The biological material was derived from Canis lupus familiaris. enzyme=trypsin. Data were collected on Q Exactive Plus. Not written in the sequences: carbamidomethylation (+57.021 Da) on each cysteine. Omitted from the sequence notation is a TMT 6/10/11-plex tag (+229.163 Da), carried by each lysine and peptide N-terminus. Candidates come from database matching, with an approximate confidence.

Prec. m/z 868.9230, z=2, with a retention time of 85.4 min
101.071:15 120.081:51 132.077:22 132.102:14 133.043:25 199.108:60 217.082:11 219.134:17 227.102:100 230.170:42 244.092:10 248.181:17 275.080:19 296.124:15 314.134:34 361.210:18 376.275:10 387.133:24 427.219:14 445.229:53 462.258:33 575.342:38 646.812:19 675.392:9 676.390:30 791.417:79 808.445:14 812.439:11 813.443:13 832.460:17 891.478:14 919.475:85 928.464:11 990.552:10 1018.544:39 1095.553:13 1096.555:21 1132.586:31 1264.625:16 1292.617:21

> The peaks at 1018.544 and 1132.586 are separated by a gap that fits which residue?
Spacing 114.042 -> asparagine (N), residue mass 114.043.

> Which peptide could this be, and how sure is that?
MTITDQVNCPESL
Match probability: 99%

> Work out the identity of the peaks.
132.102 [y(1)], 219.134 [y(2)], 445.229 [y(4)], 361.210 [b(1)], 462.258 [b(2)], 575.342 [b(3)], 676.390 [b(4)], 791.417 [b(5)], 919.475 [b(6)], 1018.544 [b(7)], 1132.586 [b(8)], 1292.617 [b(9)], 427.219 [y(4)-18], 891.478 [a(6)], 990.552 [a(7)], 1264.625 [a(9)], 199.108 [PE-28 internal], 217.082 [TD internal], 227.102 [PE internal], 244.092 [DQ internal], 275.080 [NC internal], 296.124 [PES-18 internal], 314.134 [PES internal], 387.133 [CPE internal], 101.071 [imm Q], 133.043 [imm C(cam)], 230.170 [intact tag]

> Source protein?
Apolipoprotein D (APOD, A0A8C0PCD2), residues 215 to 227 (shared; other genes: 1).